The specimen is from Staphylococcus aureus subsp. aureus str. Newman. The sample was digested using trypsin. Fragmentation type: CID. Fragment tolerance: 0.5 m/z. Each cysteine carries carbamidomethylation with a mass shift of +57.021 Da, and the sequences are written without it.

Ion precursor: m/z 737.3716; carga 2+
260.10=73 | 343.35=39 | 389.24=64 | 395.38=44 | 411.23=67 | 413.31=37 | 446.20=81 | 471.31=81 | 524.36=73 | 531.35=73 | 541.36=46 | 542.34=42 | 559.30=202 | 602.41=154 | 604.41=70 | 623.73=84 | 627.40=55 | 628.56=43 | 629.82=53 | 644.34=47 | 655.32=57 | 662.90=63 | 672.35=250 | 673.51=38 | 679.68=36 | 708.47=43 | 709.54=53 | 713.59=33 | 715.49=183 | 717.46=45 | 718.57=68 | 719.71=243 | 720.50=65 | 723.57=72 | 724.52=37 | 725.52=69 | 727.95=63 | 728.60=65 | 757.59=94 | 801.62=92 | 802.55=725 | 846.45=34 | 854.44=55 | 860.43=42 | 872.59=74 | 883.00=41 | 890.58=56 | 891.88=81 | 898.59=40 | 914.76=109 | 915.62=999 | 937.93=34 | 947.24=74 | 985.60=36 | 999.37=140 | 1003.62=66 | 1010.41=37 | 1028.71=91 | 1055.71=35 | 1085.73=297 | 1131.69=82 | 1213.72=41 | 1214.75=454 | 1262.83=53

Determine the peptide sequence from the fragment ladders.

The 2+ precursor at m/z 737.3716 corresponds to a neutral mass of 1472.729 Da.

y series, reading in from the C-terminus, initial value water plus a proton (19.018):
y? 343.35: +324.33 = residues left unassigned
y? 471.31: +127.96 = K/Q
y? 602.41: +131.10 = M
y? 715.49: +113.08 = L/I
y? 802.55: +87.06 = S
y? 915.62: +113.07 = L/I
y? 1028.71: +113.09 = L/I
y? 1085.73: +57.02 = G
y? 1214.75: +129.02 = E
How far from the last y ion to MH+? 258.99 = possibly C(+57.02) + V, or K/Q + M

b series, N-terminal residue first, counted from a proton (1.007):
b2 260.10: +259.09 = possibly C(+57.02) + V, or K/Q + M
b3 389.24: +129.14 = E
b4 446.20: +56.96 = G
b5 559.30: +113.10 = L/I
b6 672.35: +113.05 = L/I
b8 872.59: +200.24 = possibly A + E, or L/I + S, or T + V
b9 1003.62: +131.03 = M
b10 1131.69: +128.07 = K/Q
b11 1262.83: +131.14 = M
Remaining mass between the last b ion and MH+ - H2O: 192.90 = residues left unassigned

Together the steps give (259.09 Da)EGLLSLM(K/Q)M(192.90 Da), with each open stretch written as its mass. L stands for leucine or isoleucine, which have the same mass.

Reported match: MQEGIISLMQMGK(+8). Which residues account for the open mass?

259.09 = MQ (calculated 259.099)
192.90 = GK(+8) (calculated 193.131)
The peptide's calculated mass is 1472.728 Da.

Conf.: very strong, 99%
Peak labels: y8 = 915.62 | y7 = 802.55 | y11 = 1214.75 | y10 = 1085.73 | b6 = 672.35 | b5 = 559.30 | y6 = 715.49 | y5 = 602.41 | y9 = 1028.71 | b10 = 1131.69 | y4 = 471.31 | b4 = 446.20 | b8 = 872.59 | b2 = 260.10 | a5 = 531.35 | b9 = 1003.62 | precursor-H2O^2+ = 728.60 | b3 = 389.24 | b11 = 1262.83 | b5-H2O = 541.36 | y8-NH3 = 898.59 | y3 = 343.35 | b6 13C = 673.51 | b9-H2O = 985.60